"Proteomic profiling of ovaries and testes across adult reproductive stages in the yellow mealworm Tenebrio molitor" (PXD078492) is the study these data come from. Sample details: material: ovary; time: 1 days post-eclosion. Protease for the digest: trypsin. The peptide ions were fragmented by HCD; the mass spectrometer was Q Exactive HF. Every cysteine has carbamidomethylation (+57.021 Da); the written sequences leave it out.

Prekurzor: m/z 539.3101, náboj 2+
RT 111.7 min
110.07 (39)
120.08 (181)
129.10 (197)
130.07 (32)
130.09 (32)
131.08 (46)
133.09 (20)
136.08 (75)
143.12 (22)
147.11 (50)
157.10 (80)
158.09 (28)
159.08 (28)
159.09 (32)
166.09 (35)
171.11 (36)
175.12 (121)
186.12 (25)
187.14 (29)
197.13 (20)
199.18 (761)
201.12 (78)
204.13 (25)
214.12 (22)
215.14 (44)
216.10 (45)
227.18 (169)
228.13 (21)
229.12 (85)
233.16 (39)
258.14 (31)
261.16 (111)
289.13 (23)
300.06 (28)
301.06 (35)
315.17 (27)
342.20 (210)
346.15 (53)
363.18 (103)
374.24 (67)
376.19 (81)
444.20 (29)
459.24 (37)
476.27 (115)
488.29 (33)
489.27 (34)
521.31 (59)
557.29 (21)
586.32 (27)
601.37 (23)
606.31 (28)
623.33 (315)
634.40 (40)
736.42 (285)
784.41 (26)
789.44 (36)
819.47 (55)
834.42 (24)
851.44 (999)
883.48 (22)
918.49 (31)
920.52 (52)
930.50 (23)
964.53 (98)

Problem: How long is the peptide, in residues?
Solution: 9 residues.

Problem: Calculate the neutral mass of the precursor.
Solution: Result 1076.606 Da; calc: (m/z − 1.00728) × 2.

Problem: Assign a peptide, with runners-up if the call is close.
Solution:
#1 LIDIFLGMR: 0.99

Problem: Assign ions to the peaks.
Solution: y1 (175.12), y3 (363.18), y4 (476.27), y5 (623.33), y6 (736.42), y7 (851.44), y8 (964.53), b2 (227.18), b3 (342.20), y1-NH3 (158.09), y2-NH3 (289.13), y3-NH3 (346.15), y4-NH3 (459.24), y5-NH3 (606.31), y7-NH3 (834.42), a2 (199.18), LG-CO internal (143.12), LG internal (171.11), ID-CO internal (201.12), ID internal (229.12), IF-CO internal (233.16), IF internal (261.16), IFL internal (374.24), DIF internal (376.19), F immonium (120.08)

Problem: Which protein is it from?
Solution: tyrosinase (PPO, L7US91), residues 95 to 103 (not unique: other genes encoding it, 1).

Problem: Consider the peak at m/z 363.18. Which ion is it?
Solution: m/z 363.18 is labelled y3, which refers to the last 3 residues (GMR), charge 1+.

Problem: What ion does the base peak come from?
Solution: The identity of the m/z 851.44 peak is y7: the last 7 residues (DIFLGMR), charge 1+.

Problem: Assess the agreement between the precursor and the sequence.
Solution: The m/z should be 539.3099 in theory, so the error is +0.4 ppm.